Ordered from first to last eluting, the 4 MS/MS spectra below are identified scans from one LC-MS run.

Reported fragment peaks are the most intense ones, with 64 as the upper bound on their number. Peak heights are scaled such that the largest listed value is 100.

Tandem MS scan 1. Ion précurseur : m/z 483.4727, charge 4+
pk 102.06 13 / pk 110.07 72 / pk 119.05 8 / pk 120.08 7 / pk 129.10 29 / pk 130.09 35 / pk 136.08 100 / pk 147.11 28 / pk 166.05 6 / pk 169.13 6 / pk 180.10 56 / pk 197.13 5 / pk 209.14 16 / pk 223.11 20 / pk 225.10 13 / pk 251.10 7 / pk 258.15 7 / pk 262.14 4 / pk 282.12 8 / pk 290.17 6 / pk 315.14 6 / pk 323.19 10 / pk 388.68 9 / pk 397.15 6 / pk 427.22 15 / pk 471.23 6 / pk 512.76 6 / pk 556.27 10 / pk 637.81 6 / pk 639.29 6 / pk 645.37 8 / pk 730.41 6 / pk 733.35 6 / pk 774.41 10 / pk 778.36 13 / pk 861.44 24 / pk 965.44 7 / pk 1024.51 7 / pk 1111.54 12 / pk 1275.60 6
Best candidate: IM[Oxidation]N[Deamidated]GSHYSYSENRVEK, high
Theoretical neutral mass: 1929.8527 Da | From protein: protein deglycase (PARK7, F6WPB4) | Residues whose order the peaks leave open: I1-N3, G4-S5, N12-E15
Annotated peaks:
m/z 147.11: y1+
m/z 645.37: y5+
m/z 323.19: y5++
m/z 774.41: y6+
m/z 861.44: y7+
m/z 1024.51: y8+
m/z 512.76: y8++
m/z 1111.54: y9+
m/z 556.27: y9++
m/z 637.81: y10++
m/z 471.23: y11+++
m/z 778.36: y13++
m/z 129.10: y1-H2O+
m/z 130.09: y1-NH3+
m/z 258.15: y2-H2O+
m/z 197.13: b2-CH4SO+
m/z 223.11: internal-YS-CO
m/z 225.10: internal-SH
m/z 251.10: internal-YS
m/z 282.12: internal-GSH
m/z 397.15: internal-N[Deamidated]GSH
m/z 102.06: imm(E)
m/z 110.07: imm(H)
m/z 136.08: imm(Y)

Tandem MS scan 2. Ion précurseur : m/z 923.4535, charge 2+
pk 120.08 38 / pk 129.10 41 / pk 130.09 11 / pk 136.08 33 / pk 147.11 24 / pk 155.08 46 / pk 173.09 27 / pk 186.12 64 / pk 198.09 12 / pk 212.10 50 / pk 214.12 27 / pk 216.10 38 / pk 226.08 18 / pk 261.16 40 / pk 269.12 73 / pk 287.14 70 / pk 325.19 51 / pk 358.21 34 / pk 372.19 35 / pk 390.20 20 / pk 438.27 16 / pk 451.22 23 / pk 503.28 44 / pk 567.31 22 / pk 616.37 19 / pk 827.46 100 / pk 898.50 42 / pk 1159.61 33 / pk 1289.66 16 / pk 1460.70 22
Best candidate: ATNVGDEGGFAPNILENK, very high
Theoretical neutral mass: 1844.8905 Da | Residues whose order the peaks leave open: A1-T2, G5-E7, G8-F10, P12-N13
Annotated peaks:
m/z 147.11: y1+
m/z 261.16: y2+
m/z 390.20: y3+
m/z 503.28: y4+
m/z 616.37: y5+
m/z 827.46: y7+
m/z 898.50: y8+
m/z 1159.61: y11+
m/z 1460.70: y14+
m/z 173.09: b2+
m/z 287.14: b3+
m/z 129.10: y1-H2O+
m/z 130.09: y1-NH3+
m/z 372.19: y3-H2O+
m/z 155.08: b2-H2O+
m/z 269.12: b3-H2O+
m/z 186.12: internal-NV-CO
m/z 198.09: internal-TN-H2O
m/z 212.10: internal-PN
m/z 214.12: internal-NV
m/z 216.10: internal-TN
m/z 325.19: internal-PNI
m/z 438.27: internal-PNIL
m/z 567.31: internal-PNILE
m/z 120.08: imm(F)

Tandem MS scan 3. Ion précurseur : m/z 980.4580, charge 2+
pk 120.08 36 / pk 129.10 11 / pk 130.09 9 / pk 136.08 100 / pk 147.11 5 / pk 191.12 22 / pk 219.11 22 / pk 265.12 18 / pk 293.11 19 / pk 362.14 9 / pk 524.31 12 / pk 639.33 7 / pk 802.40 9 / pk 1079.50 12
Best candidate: AFYEEQINYYDTYIK, high
Theoretical neutral mass: 1958.8938 Da | Residues whose order the peaks leave open: A1-F2, Y3-I7, N8-Y9, T12-I14
Annotated peaks:
m/z 147.11: y1+
m/z 524.31: y4+
m/z 639.33: y5+
m/z 802.40: y6+
m/z 1079.50: y8+
m/z 219.11: b2+
m/z 129.10: y1-H2O+
m/z 130.09: y1-NH3+
m/z 191.12: a2+
m/z 265.12: internal-TY
m/z 293.11: internal-YE
m/z 120.08: imm(F)
m/z 136.08: imm(Y)

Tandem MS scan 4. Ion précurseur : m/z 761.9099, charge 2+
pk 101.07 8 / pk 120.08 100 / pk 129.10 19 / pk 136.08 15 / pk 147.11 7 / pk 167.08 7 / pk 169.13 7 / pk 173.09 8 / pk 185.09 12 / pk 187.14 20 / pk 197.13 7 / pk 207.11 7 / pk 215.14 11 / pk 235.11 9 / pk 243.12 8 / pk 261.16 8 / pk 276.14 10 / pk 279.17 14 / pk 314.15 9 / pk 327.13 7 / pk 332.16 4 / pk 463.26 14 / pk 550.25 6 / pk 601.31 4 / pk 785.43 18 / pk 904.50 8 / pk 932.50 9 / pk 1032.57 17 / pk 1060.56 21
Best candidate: FRAPEALFQPSFL, high
Theoretical neutral mass: 1521.7980 Da | Residues whose order the peaks leave open: F1-E5, A6-L7, P10-S11, F12-L13
Annotated peaks:
m/z 279.17: y2+
m/z 463.26: y4+
m/z 601.31: b5+
m/z 785.43: b7+
m/z 932.50: b8+
m/z 1060.56: b9+
m/z 904.50: y8-H2O+
m/z 1032.57: a9+
m/z 167.08: internal-PS-H2O
m/z 185.09: internal-PS
m/z 207.11: internal-SF-CO
m/z 235.11: internal-SF
m/z 276.14: internal-FQ
m/z 314.15: internal-PSF-H2O
m/z 332.16: internal-PSF
m/z 101.07: imm(Q)
m/z 120.08: imm(F)

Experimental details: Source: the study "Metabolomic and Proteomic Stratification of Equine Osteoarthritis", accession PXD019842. Organism: Equus caballus. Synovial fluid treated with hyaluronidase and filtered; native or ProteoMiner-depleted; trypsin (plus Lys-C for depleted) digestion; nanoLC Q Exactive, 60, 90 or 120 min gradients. Experimental condition: material: synovial fluid; extract: ProteoMiner depleted. Digestion: trypsin. The spectra were recorded on Q Exactive.